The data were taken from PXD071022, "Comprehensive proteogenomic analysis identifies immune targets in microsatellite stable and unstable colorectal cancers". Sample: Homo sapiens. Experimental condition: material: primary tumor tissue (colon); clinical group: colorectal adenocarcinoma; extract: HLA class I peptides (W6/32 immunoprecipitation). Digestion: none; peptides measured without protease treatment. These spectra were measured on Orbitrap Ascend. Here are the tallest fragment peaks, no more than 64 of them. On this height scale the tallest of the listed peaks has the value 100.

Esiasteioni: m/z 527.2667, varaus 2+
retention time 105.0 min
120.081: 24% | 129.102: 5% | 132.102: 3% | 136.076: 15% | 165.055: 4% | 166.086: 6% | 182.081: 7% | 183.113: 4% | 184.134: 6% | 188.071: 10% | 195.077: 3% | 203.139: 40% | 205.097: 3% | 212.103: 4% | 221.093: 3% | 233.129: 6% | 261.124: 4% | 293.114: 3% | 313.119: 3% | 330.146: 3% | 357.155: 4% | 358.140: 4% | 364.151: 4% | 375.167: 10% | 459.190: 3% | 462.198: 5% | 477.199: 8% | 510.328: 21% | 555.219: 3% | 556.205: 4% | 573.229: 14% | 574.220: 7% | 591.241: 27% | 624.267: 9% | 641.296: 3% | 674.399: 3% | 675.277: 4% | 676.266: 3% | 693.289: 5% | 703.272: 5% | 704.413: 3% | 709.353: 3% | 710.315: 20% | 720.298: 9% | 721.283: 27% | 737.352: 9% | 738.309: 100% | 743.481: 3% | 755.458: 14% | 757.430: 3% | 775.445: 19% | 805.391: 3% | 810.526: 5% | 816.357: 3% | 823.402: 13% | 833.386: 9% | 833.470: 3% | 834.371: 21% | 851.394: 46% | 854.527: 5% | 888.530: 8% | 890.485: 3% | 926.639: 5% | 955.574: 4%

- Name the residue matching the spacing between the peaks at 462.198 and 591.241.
  Delta = 129.043; match: glutamate (E) (residue mass 129.043).

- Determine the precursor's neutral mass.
  The expression (m/z − 1.00728) × 2 evaluates to 1052.519 Da.

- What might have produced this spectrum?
  NPYSEFILA [99%]

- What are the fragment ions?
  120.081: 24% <imm(F)> | 129.102: 5% <unassigned> | 132.102: 3% <unassigned> | 136.076: 15% <imm(Y)> | 165.055: 4% <unassigned> | 166.086: 6% <unassigned> | 182.081: 7% <unassigned> | 183.113: 4% <unassigned> | 184.134: 6% <unassigned> | 188.071: 10% <unassigned> | 195.077: 3% <b2-NH3> | 203.139: 40% <y2> | 205.097: 3% <unassigned> | 212.103: 4% <b2> | 221.093: 3% <unassigned> | 233.129: 6% <int. PY-CO> | 261.124: 4% <int. PY> | 293.114: 3% <unassigned> | 313.119: 3% <unassigned> | 330.146: 3% <unassigned> | 357.155: 4% <b3-H2O> | 358.140: 4% <b3-NH3> | 364.151: 4% <int. SEF> | 375.167: 10% <b3> | 459.190: 3% <unassigned> | 462.198: 5% <b4> | 477.199: 8% <int. PYSE> | 510.328: 21% <unassigned> | 555.219: 3% <unassigned> | 556.205: 4% <unassigned> | 573.229: 14% <b5-H2O> | 574.220: 7% <b5-NH3> | 591.241: 27% <b5> | 624.267: 9% <int. PYSEF> | 641.296: 3% <unassigned> | 674.399: 3% <unassigned> | 675.277: 4% <unassigned> | 676.266: 3% <unassigned> | 693.289: 5% <unassigned> | 703.272: 5% <unassigned> | 704.413: 3% <unassigned> | 709.353: 3% <unassigned> | 710.315: 20% <a6> | 720.298: 9% <b6-H2O> | 721.283: 27% <b6-NH3> | 737.352: 9% <int. PYSEFI> | 738.309: 100% <b6> | 743.481: 3% <unassigned> | 755.458: 14% <unassigned> | 757.430: 3% <unassigned> | 775.445: 19% <unassigned> | 805.391: 3% <unassigned> | 810.526: 5% <unassigned> | 816.357: 3% <unassigned> | 823.402: 13% <a7> | 833.386: 9% <b7-H2O> | 833.470: 3% <unassigned> | 834.371: 21% <b7-NH3> | 851.394: 46% <b7> | 854.527: 5% <unassigned> | 888.530: 8% <unassigned> | 890.485: 3% <unassigned> | 926.639: 5% <unassigned> | 955.574: 4% <unassigned>

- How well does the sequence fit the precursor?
  A theoretical m/z of 527.2662 puts the error at +0.9 ppm.

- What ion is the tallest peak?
  At m/z 738.309 the ion is b6, which denotes the first 6 residues (NPYSEF), charge 1+.

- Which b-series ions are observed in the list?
  b2, b3, b4, b5, b6 and b7.

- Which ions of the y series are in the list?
  y2.